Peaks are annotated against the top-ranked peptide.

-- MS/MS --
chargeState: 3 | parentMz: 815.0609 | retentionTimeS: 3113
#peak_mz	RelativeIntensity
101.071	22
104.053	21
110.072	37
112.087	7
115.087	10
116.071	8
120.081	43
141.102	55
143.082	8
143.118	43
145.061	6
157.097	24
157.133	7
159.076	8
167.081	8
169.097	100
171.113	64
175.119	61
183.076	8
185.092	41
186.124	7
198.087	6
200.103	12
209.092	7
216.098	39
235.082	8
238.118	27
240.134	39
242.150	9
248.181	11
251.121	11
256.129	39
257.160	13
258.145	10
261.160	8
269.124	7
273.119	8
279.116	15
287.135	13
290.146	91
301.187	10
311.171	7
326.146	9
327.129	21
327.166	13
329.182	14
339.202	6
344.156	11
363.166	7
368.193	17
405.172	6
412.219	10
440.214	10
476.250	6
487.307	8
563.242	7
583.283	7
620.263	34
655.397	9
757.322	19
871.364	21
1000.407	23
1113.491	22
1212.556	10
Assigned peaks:
101.071 Q immonium
104.053 M immonium
110.072 H immonium
112.087 R-17 immonium
115.087 int(AA-28)
120.081 F immonium
141.102 int(PA-28)
143.082 int(AA)
143.118 a2
145.061 int(SG)
157.097 int(SP-28)
159.076 int(AS)
167.081 int(SP-18)
169.097 int(PA)
171.113 b2
175.119 y1
185.092 int(SP)
198.087 int(QS-18)
200.103 int(AQ)
216.098 int(QS)
238.118 int(ASP-18)
240.134 b3-18
242.150 int(GAI)
251.121 int(FM-28)
256.129 int(ASP)
258.145 b3
261.160 int(IF)
269.124 int(AQS-18)
273.119 y2-17
279.116 int(FM)
287.135 int(AQS)
290.146 y2
327.166 int(ASPA)
329.182 int(SGAI)
344.156 int(AQSG)
368.193 int(PAAQ)
405.172 y3
563.242 y5
620.263 y6
757.322 y7
871.364 y8
1000.407 y9
1113.491 y10
1212.556 y11
First choice: VASPAAQSGAIFMVIENHGASDDR
ID confidence: 95%
Alternatives: none
Modified residues: none | Formula: C103H163N31O36S | Precursor mass error: +0.4 ppm | Cleavages seen: 12 of 23 | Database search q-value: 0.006 | From protein: Copper chaperone PCu(A)C (D1114_16400, A0AAX1UHT2) | Protein positions: 34-57 | Measured neutral mass: 2442.161 Da | Order not fixed by the main ion series: V1-A2, P4-M13, A20-S21

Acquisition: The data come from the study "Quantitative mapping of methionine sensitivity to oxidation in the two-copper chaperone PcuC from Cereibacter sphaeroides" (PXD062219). Organism(s): Cereibacter sphaeroides. The sample: material: purified recombinant protein (PcuC). The sample was digested using trypsin. Analysis was carried out on Q Exactive.